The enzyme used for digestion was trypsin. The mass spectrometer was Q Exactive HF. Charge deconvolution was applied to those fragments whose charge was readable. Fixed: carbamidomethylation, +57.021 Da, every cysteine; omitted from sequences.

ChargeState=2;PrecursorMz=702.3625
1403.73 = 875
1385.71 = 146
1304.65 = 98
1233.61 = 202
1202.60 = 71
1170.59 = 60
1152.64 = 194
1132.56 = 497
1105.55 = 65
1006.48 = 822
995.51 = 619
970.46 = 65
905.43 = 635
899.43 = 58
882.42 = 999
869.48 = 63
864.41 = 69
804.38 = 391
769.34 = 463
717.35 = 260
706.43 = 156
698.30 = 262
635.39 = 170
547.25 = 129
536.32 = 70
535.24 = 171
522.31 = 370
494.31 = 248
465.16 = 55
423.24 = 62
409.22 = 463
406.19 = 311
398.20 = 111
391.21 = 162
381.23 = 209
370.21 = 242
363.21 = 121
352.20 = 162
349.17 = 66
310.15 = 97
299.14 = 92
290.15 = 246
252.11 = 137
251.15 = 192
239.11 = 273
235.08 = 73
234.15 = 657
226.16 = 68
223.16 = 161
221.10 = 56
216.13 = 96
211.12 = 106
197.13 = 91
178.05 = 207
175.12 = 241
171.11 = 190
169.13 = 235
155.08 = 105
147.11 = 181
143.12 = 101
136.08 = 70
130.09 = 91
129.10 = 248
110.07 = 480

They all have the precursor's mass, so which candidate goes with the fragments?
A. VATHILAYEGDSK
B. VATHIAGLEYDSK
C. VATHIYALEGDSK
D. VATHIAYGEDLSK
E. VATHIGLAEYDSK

Choose A, VATHILAYEGDSK. Matching b and y ions: 18 for A, 13 for B, 15 for C, 12 for D and 12 for E.

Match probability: 99%
Peak assignments: 147.11 y1 | 234.15 y2 | 349.17 y3 | 406.19 y4 | 535.24 y5 | 698.30 y6 | 769.34 y7 | 882.42 y8 | 995.51 y9 | 1132.56 y10 | 1233.61 y11 | 1304.65 y12 | 171.11 b2 | 409.22 b4 | 522.31 b5 | 635.39 b6 | 706.43 b7 | 1170.59 b11 | 129.10 y1-H2O | 130.09 y1-NH3 | 216.13 y2-H2O | 864.41 y8-H2O | 391.21 b4-H2O | 143.12 a2 | 381.23 a4 | 494.31 a5 | 211.12 internal TH-CO | 221.10 internal TH-H2O | 223.16 internal HI-CO | 239.11 internal TH | 251.15 internal HI | 310.15 internal ATH | 352.20 internal THI | 423.24 internal ATHI | 465.16 internal YEGD | 110.07 imm. H | 136.08 imm. Y